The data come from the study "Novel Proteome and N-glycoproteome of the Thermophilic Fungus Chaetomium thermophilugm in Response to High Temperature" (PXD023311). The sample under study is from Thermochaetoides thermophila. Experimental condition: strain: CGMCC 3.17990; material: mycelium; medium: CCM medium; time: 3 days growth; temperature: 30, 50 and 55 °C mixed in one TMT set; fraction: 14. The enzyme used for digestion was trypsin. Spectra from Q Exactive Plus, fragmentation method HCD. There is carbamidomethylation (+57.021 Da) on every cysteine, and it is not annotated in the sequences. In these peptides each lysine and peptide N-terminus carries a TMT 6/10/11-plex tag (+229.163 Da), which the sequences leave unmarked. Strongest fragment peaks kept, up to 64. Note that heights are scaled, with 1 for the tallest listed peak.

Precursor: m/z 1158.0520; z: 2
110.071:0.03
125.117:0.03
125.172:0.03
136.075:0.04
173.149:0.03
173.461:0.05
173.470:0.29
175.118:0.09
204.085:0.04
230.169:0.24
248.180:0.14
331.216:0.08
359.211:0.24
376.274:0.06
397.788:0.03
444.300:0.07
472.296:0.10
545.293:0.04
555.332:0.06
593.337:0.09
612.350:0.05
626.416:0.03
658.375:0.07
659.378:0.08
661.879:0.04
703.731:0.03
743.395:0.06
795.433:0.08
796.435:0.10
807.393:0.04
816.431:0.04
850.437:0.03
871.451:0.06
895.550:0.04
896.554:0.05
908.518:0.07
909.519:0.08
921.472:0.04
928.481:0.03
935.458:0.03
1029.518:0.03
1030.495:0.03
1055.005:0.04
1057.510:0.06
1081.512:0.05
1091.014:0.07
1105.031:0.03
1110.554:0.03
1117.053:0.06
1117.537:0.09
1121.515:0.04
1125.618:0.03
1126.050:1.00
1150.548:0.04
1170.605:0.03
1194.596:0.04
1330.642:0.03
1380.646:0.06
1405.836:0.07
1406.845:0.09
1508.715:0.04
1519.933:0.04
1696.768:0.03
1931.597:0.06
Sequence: ELM[+15.9949]GMQGELCAQEFGLTR (confidence 0.90) / ELMGM[+15.9949]QGELCAQEFGLTR (confidence 0.10)
The doubt is over which residue is modified.
Modifications: oxidation on M3 | Elemental formula: C94[13C]4H160N25[15N]O32S3 | Calculated monoisotopic mass: 2314.0959 Da | Error: -2.8 ppm | Share of listed intensity explained: 53% | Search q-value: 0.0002 | Protein match: acetyl-CoA C-acetyltransferase (CTHT_0054890, G0SBV1) | Protein positions: 160-177 | Measured neutral mass: 2314.089 Da | Residues the ladder does not order: G4-M5, G7-E8, Q12-E13, F14-T17
Ions assigned (first sequence): {"y1": 175.118, "whole tag": 230.169, "a1": 331.216, "b1": 359.211, "a2": 444.300, "b2": 472.296, "b3-CH4SO": 555.332, "y5": 593.337, "b4-CH4SO": 612.350, "b5-CH4SO": 743.395, "b5": 807.393, "y7": 850.437, "b6-CH4SO": 871.451, "y8": 921.472, "b6": 935.458, "b8-CH4SO": 1057.510, "y9": 1081.512, "b8": 1121.515, "parent-CH4SO 2+": 1126.050, "b9-CH4SO": 1170.605, "y10": 1194.596, "y12": 1380.646, "y13": 1508.715, "y15": 1696.768}